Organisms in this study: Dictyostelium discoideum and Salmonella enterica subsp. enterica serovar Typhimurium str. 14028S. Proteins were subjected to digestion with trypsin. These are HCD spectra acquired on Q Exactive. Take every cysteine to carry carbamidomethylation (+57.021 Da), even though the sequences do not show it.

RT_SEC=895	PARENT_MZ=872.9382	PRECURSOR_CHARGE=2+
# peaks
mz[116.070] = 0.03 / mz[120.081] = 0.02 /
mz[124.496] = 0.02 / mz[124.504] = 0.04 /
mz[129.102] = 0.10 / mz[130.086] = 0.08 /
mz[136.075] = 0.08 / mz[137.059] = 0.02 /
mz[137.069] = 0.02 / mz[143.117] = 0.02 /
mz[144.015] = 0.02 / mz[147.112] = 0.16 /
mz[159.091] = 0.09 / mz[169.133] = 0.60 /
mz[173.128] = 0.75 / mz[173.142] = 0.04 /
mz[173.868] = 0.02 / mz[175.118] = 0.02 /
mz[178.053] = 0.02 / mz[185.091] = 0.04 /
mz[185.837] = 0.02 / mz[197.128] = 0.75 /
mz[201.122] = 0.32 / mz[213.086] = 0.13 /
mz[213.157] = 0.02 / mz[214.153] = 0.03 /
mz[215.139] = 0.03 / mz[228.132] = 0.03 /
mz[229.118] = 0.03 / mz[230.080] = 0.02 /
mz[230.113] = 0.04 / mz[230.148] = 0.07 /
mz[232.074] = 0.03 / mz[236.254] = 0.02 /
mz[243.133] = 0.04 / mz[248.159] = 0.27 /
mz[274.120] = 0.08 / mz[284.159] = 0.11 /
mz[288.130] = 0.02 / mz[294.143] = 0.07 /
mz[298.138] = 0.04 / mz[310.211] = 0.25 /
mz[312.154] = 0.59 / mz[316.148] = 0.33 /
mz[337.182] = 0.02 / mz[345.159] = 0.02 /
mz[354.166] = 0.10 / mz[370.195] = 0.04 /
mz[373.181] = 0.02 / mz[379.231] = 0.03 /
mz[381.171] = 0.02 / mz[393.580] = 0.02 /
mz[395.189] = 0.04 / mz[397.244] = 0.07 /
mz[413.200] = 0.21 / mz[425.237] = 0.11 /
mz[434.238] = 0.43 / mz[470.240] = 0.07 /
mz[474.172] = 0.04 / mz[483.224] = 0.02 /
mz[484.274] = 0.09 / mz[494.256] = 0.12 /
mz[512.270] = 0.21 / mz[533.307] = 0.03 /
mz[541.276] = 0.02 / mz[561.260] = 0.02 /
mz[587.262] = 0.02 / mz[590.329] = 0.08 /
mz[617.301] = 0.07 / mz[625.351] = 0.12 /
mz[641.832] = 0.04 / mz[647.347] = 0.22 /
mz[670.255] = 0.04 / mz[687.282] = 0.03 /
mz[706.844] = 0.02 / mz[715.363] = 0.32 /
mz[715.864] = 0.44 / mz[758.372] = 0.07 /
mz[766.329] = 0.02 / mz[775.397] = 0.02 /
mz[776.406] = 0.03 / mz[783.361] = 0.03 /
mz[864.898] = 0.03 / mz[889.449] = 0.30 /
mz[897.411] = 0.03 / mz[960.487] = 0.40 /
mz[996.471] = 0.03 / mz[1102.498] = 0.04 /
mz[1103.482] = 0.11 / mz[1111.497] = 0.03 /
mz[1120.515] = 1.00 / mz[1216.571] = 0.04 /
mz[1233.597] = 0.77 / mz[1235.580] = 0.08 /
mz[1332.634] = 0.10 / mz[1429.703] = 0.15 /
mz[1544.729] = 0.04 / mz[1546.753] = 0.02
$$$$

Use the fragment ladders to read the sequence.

The precursor at m/z 872.9382, charge 2+, has a neutral mass of 1743.862 Da.

y ions in order from the C-terminus, measured from water plus a proton (19.018):
y1 147.112: +128.094 = K
y2 248.159: +101.047 = T
y3 434.238: +186.079 = W
y4 533.307: +99.069 = V
y5 590.329: +57.022 = G
y6 647.347: +57.018 = G
y7 775.397: +128.050 = Q
y8 889.449: +114.052 = N
y9 960.487: +71.038 = A
y10 1120.515: +160.028 = C(+57.02)
y11 1233.597: +113.082 = L/I
y13 1429.703: +196.106 = a gap that may be P + V (this step gives no order)
y14 1544.729: +115.026 = D
Beyond the last y ion, up to the whole peptide (MH+): 200.14 = an open gap

b series, reading in from the N-terminus, initial value a proton (1.007):
b2 201.122: +200.115 = a gap that may be L/I + S, or T + V (this step gives no order)
b3 316.148: +115.026 = D
b4 413.200: +97.052 = P
b5 512.270: +99.070 = V
b6 625.351: +113.081 = L/I

Result: [200.115]DPVLCANQGGVWTK, incomplete where a mass is shown. Each L may be isoleucine.

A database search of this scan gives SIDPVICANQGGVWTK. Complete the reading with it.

SI accounts for the 200.115 gap (calc. 200.116).
The peptide's calculated mass is 1743.861 Da.

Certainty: 0.99
Assignments:
- 129.10: y1-H2O
- 130.09: y1-NH3
- 147.11: y1
- 159.09: W immonium
- 169.13: int. PV-CO
- 173.13: a2
- 185.09: int. DP-CO
- 197.13: int. PV
- 201.12: b2
- 213.09: int. DP
- 213.16: int. VI
- 229.12: int. ID
- 230.15: y2-H2O
- 232.07: int. CA
- 248.16: y2
- 274.12: int. IC
- 298.14: b3-H2O
- 310.21: int. PVI
- 312.15: int. DPV
- 316.15: b3
- 345.16: int. ICA
- 395.19: b4-H2O
- 413.20: b4
- 425.24: int. IDPV
- 434.24: y3
- 470.24: int. PVIC
- 474.17: int. CANQ
- 484.27: a5
- 494.26: b5-H2O
- 512.27: b5
- 533.31: y4
- 541.28: int. PVICA
- 590.33: y5
- 617.30: y11^2+
- 625.35: b6
- 647.35: y6
- 706.84: y13-NH3^2+
- 715.36: y13^2+
- 715.86: y13^2+ isotope
- 758.37: y7-NH3
- 775.40: y7
- 889.45: y8
- 960.49: y9
- 1102.50: y10-H2O
- 1103.48: y10-NH3
- 1120.52: y10
- 1216.57: y11-NH3
- 1233.60: y11
- 1429.70: y13
- 1544.73: y14